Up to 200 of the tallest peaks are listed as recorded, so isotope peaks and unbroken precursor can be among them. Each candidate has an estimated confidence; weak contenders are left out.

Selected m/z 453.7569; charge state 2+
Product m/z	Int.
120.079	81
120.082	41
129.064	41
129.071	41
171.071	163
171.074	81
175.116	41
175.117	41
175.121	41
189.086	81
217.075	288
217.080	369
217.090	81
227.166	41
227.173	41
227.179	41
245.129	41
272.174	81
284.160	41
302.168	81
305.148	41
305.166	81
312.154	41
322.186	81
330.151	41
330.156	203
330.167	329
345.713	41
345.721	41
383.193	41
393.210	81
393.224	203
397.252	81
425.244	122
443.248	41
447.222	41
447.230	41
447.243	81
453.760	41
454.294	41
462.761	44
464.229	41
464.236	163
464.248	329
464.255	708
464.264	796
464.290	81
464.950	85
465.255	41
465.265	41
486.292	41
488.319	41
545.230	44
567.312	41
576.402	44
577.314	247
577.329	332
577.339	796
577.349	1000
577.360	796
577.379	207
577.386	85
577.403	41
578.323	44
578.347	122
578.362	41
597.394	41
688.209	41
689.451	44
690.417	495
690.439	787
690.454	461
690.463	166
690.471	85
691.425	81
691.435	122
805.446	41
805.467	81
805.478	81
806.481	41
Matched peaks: 175.117: y1 +R; 322.186: y2 +F; 393.224: y3 +A; 464.264: y4 +A; 577.349: y5 +L; 690.439: y6 +I; 345.721: y6^2; 805.467: y7 +D; 217.080: b2 +TD; 330.167: b3 +I; 443.248: b4 +L; 305.166: y2-17; 447.230: y4-17; 312.154: b3-18; 425.244: b4-18; 567.312: b6-18; 189.086: a2; 302.168: a3; 453.760: prec^2; 120.082: imm. F
Assignment: TDILAAFR (confidence 0.99)
Formula: C41H67N11O12
Calculated mass: 905.4971 Da
Precursor mass error: +2.4 ppm
Bonds covered: 7 of 7
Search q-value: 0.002
Taxon: Chlamydomonas reinhardtii
Neutral mass: 905.499 Da
Cleavage: one end was not made by the enzyme

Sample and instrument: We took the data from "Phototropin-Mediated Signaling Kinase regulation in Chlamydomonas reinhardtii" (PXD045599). Sample: Chlamydomonas reinhardtii. Digestion enzyme: trypsin. Acquired on TripleTOF 5600.